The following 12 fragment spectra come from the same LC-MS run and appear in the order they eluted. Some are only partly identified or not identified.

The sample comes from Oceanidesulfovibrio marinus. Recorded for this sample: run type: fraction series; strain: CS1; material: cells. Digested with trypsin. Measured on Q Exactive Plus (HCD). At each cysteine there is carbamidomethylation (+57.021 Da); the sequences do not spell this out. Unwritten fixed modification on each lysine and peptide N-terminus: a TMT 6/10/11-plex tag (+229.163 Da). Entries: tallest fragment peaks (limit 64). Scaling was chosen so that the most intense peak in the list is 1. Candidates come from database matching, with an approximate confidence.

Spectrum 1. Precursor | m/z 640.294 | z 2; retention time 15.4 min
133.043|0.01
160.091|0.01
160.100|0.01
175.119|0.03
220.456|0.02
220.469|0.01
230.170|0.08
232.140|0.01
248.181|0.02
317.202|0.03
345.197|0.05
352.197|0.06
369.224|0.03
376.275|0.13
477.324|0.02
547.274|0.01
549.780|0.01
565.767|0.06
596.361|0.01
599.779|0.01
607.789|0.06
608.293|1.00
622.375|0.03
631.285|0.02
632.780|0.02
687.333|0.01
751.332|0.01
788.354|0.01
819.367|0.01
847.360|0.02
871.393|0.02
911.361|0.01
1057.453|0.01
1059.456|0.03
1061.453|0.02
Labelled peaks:
133.043 immonium C(cam)
175.119 y1
230.170 tag ion
317.202 a1
345.197 b1
352.197 y3-NH3
369.224 y3
547.274 b3
608.293 p-CH4SO++
631.285 p-H2O++
687.333 b5-CH4SO
751.332 b5
847.360 b6-CH4SO
871.393 y8-CH4SO
911.361 b6
Putative peptide: DMAGM[+15.9949]CPPR
Reliability: tentative
Close rivals: DM[+15.9949]AGMCPPR [tentative]
Localization is not certain.

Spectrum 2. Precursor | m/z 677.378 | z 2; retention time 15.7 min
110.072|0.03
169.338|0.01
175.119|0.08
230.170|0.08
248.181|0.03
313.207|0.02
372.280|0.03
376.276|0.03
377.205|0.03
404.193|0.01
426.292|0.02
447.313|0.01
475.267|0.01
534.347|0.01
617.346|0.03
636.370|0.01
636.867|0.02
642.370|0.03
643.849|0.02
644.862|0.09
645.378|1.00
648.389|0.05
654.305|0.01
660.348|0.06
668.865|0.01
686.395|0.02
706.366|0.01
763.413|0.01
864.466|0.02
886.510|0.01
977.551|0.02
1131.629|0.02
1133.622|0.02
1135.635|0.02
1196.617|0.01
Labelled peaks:
230.170 tag ion
376.276 y1
377.205 b1
426.292 b2-CH4SO
447.313 y2
534.347 y3
642.370 b4-CH4SO
645.378 p-CH4SO++
648.389 y4
668.865 p-NH3++
706.366 b4
763.413 y5
864.466 y6
977.551 y7
Putative peptide: M[+15.9949]ITDNSAK
Reliability: good
Close rivals: none close
Modifications: oxidation on M1
Molecular formula: C51[13C]8H102N12[15N]2O19S
Bond coverage: 7 of 7

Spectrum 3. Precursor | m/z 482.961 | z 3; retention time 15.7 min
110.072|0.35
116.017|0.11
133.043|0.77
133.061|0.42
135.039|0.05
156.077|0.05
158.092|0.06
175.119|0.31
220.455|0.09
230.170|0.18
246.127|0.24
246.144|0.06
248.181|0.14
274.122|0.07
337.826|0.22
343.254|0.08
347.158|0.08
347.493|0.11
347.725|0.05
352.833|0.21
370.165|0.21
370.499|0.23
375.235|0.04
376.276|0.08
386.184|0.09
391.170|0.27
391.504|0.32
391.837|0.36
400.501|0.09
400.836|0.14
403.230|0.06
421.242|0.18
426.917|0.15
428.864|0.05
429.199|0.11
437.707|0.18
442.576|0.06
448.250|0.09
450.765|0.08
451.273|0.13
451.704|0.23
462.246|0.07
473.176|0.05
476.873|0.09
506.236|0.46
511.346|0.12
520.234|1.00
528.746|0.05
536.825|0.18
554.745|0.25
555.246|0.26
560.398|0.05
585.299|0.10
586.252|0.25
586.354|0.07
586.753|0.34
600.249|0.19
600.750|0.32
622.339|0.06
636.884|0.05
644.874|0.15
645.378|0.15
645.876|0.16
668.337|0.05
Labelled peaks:
158.092 y1-NH3
175.119 y1
230.170 tag ion
343.254 b1
375.235 y3
536.825 b5++
586.354 b6++
636.884 b7++
Putative peptide: LKENEVTR
Reliability: good
Close rivals: none close
Modifications: only the fixed ones
Molecular formula: C57[13C]8H113N15[15N]2O19
Bond coverage: 4 of 7
Protein: EAL domain-containing protein (E8L03_16040, A0ABX6NKX1)
Protein's organism: Oceanidesulfovibrio marinus

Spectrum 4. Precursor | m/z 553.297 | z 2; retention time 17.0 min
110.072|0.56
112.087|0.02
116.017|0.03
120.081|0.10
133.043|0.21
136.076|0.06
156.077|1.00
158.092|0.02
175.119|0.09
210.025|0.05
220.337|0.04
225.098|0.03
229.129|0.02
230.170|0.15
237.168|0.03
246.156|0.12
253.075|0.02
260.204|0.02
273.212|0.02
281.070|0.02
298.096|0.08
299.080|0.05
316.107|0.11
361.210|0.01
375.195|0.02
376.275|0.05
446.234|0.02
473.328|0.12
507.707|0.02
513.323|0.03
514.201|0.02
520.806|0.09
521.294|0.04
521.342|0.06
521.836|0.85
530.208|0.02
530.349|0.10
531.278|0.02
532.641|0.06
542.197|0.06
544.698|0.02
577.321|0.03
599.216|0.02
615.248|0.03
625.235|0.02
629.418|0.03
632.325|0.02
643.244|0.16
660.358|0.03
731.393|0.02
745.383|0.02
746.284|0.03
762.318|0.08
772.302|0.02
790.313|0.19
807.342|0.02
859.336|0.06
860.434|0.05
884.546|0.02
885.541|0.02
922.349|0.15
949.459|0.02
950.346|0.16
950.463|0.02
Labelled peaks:
112.087 immonium R-NH3
158.092 y1-NH3
175.119 y1
229.129 y2-NH3
230.170 tag ion
246.156 y2
361.210 b1
375.195 y3
446.234 y4
660.358 b4
731.393 b5
745.383 y7
860.434 b6
Putative peptide: MAVEAEAR
Reliability: good
Close rivals: none close
Modifications: only the fixed ones
Molecular formula: C43[13C]4H81N12[15N]O15S
Bond coverage: 5 of 7
Protein: DUF2336 domain-containing protein (E8L03_01560, A0ABX6NDM9)
Protein's organism: Oceanidesulfovibrio marinus

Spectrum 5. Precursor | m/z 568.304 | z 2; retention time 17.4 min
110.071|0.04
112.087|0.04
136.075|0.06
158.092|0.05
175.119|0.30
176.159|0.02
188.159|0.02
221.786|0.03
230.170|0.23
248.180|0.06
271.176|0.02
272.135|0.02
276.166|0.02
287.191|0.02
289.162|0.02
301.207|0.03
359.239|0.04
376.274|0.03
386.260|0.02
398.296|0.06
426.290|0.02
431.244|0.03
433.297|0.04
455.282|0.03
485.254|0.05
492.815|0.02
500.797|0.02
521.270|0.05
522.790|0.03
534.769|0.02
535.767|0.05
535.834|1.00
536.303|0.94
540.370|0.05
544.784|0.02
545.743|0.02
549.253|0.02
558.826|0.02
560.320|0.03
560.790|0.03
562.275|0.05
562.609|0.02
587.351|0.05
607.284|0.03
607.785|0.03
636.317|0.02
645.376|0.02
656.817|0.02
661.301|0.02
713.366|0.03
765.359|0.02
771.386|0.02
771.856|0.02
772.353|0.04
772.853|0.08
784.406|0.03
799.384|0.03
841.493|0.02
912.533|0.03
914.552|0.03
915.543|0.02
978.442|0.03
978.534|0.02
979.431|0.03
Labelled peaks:
112.087 immonium R-NH3
158.092 y1-NH3
175.119 y1
230.170 tag ion
271.176 y2-NH3
287.191 b1
359.239 y3
485.254 b3-CH4SO
536.303 p-CH4SO++
549.253 b3
587.351 y5
713.366 b5-CH4SO
784.406 b6-CH4SO
Putative peptide: GM[+15.9949]DVEALR
Reliability: good
Close rivals: none close
Modifications: oxidation on M2
Molecular formula: C44[13C]4H83N12[15N]O16S
Bond coverage: 4 of 7

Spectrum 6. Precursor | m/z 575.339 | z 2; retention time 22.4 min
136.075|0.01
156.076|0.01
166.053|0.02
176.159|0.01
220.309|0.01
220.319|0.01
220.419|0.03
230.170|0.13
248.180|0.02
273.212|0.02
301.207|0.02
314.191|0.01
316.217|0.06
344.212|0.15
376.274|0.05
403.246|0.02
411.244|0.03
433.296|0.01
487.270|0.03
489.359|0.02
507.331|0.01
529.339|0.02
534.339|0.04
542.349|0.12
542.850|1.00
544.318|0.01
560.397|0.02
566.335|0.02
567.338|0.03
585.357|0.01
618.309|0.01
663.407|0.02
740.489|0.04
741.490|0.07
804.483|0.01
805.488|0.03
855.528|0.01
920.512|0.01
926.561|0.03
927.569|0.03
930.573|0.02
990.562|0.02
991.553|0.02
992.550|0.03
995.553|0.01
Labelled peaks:
230.170 tag ion
273.212 a1
301.207 b1
376.274 y1
433.296 y2
487.270 b3
566.335 p-H2O++
618.309 b4
663.407 y4
Putative peptide: AADMVGK
Reliability: good
Close rivals: none close
Modifications: only the fixed ones
Molecular formula: C44[13C]8H90N10[15N]2O14S
Bond coverage: 5 of 6

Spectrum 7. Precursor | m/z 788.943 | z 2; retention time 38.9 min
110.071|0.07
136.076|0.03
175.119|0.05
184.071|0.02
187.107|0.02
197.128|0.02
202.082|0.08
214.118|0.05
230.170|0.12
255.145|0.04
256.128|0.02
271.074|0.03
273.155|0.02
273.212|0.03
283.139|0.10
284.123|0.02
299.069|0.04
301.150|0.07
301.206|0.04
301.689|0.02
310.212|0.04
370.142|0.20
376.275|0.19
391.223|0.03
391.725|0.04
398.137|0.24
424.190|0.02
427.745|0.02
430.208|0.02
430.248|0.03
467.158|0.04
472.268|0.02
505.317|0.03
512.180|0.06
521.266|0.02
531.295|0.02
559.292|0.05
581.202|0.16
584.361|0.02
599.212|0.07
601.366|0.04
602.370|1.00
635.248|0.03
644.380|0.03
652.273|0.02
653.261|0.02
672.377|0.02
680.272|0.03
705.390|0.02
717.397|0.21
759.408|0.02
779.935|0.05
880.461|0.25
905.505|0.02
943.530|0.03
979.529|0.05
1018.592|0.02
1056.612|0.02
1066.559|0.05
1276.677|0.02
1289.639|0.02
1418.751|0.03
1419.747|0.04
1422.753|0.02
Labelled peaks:
175.119 y1
230.170 tag ion
273.212 a1
301.206 b1
430.248 b2
521.266 y5
531.295 a3
559.292 b3
644.380 a4
672.377 b4
705.390 y7
759.408 b5
779.935 p-H2O++
905.505 y9
943.530 b7
1018.592 y10
1056.612 b8
1276.677 y12
Putative peptide: AEELSLAIATSSR
Reliability: good
Close rivals: none close
Modifications: only the fixed ones
Molecular formula: C64[13C]4H118N17[15N]O24
Bond coverage: 9 of 12

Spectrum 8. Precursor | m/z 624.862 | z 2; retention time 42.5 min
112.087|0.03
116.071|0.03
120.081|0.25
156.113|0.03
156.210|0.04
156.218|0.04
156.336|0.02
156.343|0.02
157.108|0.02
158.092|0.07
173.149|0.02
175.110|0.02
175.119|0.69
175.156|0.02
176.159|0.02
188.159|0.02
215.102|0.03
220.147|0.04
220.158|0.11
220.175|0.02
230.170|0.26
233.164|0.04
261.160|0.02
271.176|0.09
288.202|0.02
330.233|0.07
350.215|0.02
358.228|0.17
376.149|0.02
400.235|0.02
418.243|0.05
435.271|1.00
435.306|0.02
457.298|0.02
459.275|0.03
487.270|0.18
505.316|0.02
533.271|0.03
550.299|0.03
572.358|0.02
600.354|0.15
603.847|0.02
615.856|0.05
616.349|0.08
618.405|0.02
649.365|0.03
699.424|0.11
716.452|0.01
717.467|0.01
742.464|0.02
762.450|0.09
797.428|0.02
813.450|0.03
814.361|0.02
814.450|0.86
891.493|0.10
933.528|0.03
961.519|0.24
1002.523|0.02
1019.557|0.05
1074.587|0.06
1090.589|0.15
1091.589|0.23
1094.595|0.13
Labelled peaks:
112.087 immonium R-NH3
120.081 immonium F
157.108 y1-H2O
158.092 y1-NH3
175.119 y1
215.102 int VD
230.170 tag ion
233.164 int FI-CO
261.160 int FI
271.176 y2-NH3
288.202 y2
330.233 a1
358.228 b1
418.243 y3-NH3
435.271 y3
459.275 a2
487.270 b2
533.271 y4-NH3
550.299 y4
572.358 a3
600.354 b3
615.856 p-H2O++
616.349 p-NH3++
649.365 y5
699.424 b4
762.450 y6
797.428 b5-NH3
814.450 b5
891.493 y7
933.528 a6
961.519 b6
Putative peptide: QELVDFIR
Reliability: firm
Close rivals: none close
Modifications: only the fixed ones
Molecular formula: C54[13C]4H94N13[15N]O16
Bond coverage: 7 of 7
Protein: DUF3574 domain-containing protein (E8L03_19990, A0ABX6NKC9)
Protein's organism: Oceanidesulfovibrio marinus

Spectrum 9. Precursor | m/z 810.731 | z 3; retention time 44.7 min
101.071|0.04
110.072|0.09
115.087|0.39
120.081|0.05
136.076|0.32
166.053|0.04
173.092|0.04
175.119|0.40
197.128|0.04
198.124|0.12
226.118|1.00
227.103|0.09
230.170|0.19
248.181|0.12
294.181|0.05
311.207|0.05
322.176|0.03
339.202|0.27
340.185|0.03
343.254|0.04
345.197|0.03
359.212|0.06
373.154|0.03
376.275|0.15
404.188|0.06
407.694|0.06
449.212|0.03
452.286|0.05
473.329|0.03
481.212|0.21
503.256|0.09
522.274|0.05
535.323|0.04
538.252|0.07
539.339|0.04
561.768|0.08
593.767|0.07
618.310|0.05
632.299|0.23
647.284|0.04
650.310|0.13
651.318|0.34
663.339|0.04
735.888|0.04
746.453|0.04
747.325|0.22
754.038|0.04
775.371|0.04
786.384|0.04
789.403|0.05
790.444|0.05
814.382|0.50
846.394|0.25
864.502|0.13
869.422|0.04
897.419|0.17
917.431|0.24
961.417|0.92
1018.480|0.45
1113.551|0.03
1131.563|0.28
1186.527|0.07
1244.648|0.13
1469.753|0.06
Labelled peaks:
101.071 immonium Q
136.076 immonium Y
173.092 int TA
175.119 y1
198.124 int PQ-CO
226.118 int PQ
230.170 tag ion
339.202 int PQL
359.212 b1
373.154 int M[+15.9949]PQ
404.188 y3
452.286 int PQLL
503.256 y4
522.274 b2
632.299 y5
651.318 b3
747.325 y6
786.384 a4
814.382 b4
846.394 y7
897.419 b5-CH4SO
917.431 y8
961.417 b5
1018.480 y9
1113.551 y10-H2O
1131.563 y10
1186.527 b7
1244.648 y11
1469.753 y13
Putative peptide: EYEYM[+15.9949]PQLLTAVDEVNDR
Reliability: firm
Close rivals: none close
Modifications: oxidation on M5
Molecular formula: C103[13C]4H165N24[15N]O37S
Bond coverage: 15 of 17
Protein: UDP-glucose 6-dehydrogenase (DQK91_06730, A0A6P1ZMD2)
Protein's organism: Oceanidesulfovibrio marinus

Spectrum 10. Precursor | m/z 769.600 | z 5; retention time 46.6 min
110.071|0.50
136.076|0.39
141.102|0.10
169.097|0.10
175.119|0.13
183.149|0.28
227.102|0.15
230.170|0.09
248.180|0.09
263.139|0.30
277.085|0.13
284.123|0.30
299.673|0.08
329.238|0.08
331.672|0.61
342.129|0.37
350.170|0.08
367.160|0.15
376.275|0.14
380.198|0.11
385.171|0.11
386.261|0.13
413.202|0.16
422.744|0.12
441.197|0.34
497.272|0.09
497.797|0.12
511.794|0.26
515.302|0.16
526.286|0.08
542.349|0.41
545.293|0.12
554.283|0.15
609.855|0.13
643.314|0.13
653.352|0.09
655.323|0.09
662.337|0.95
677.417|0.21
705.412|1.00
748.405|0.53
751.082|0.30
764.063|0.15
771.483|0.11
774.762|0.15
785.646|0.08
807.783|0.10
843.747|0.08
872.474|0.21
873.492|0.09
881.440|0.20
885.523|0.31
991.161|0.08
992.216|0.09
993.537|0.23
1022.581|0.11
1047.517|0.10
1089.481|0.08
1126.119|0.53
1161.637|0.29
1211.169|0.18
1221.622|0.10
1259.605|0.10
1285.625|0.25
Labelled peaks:
110.071 immonium H
136.076 immonium Y
175.119 y1
230.170 tag ion
284.123 int PAD
329.238 b1
385.171 int PADT
542.349 b4
655.323 y12++
677.417 a5
705.412 b5
843.747 y23+++
881.440 y24+++
991.161 y27+++
Putative peptide: VVGGYPADTILDIAHQENADIIVM[+15.9949]GTHGHTGIQR
Reliability: tentative
Close rivals: none close
Likely interfering peptide: SELLVNHPVSVASM[+15.9949]FFER (3+), giving b5 771.483, b6 885.523, b7 1022.581, y11 1285.625

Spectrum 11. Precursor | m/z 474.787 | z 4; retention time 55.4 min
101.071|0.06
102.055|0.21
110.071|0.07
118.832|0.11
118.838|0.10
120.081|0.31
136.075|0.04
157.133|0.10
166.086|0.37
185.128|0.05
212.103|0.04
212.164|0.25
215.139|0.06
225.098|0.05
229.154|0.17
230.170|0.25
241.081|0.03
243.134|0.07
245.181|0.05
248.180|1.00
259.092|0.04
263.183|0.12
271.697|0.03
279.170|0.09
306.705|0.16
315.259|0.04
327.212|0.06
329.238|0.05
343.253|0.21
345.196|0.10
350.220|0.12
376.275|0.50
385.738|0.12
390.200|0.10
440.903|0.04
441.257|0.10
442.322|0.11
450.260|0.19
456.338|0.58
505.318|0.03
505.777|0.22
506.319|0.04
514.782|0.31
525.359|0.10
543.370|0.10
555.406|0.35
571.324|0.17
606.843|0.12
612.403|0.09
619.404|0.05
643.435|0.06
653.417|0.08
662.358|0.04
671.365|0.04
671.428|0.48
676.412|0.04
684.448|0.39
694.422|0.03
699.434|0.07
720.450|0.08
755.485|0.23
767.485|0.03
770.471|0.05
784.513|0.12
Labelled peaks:
102.055 immonium E
110.071 immonium H
157.133 int AL-CO
185.128 int AL
215.139 int LE-CO
225.098 int SH
230.170 tag ion
241.081 int EE-H2O
243.134 int LE
259.092 int EE
306.705 y3++
315.259 a1
343.253 b1
350.220 y4++
376.275 y1
385.738 y5++
441.257 y6-H2O++
450.260 y6++
456.338 b2
505.777 y7-H2O++
514.782 y7++
555.406 b3
571.324 y8++
606.843 y9++
612.403 y3
662.358 y10-H2O++
671.365 y10++
684.448 b4
699.434 y4
755.485 b5
770.471 y5
Putative peptide: LLVEALEEASHVK
Reliability: firm
Close rivals: none close
Modifications: only the fixed ones
Molecular formula: C80[13C]8H148N18[15N]2O25
Bond coverage: 11 of 12
Protein: AAA family ATPase (DQK91_09810, A0A6P1ZH46)
Protein's organism: Oceanidesulfovibrio marinus

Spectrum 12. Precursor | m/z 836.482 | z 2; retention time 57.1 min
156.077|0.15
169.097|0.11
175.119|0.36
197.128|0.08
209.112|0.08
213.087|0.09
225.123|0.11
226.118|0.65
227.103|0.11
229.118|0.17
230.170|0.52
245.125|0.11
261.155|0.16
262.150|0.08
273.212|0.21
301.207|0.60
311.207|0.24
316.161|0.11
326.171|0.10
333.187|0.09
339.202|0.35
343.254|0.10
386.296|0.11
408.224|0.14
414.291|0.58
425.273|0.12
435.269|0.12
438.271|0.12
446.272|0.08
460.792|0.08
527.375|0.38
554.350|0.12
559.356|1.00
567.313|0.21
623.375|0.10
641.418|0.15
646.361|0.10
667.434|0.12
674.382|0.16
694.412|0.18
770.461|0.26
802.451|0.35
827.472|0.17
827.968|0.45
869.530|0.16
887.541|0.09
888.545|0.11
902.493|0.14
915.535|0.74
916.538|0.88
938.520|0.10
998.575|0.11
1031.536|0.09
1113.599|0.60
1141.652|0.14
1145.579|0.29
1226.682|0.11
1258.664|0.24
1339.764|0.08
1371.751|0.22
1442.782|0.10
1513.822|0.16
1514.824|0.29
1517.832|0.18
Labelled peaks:
175.119 y1
229.118 int EV
230.170 tag ion
245.125 y2-NH3
262.150 y2
273.212 a1
301.207 b1
316.161 y3-NH3
333.187 y3
386.296 a2
414.291 b2
446.272 y4
527.375 b3
559.356 y5
641.418 b4
674.382 y6
770.461 b5
827.472 p-H2O++
827.968 p-NH3++
869.530 b6
902.493 y8
998.575 b7
1031.536 y9
1113.599 b8
1145.579 y10
1226.682 b9
1258.664 y11
1339.764 b10
1371.751 y12
Putative peptide: ALLNEVEDILASR
Reliability: firm
Close rivals: none close
Modifications: only the fixed ones
Molecular formula: C70[13C]4H127N18[15N]O24
Bond coverage: 12 of 12
Protein: Sensory/regulatory protein RpfC (DQK91_20235, A0A6P1ZCD9)
Protein's organism: Oceanidesulfovibrio marinus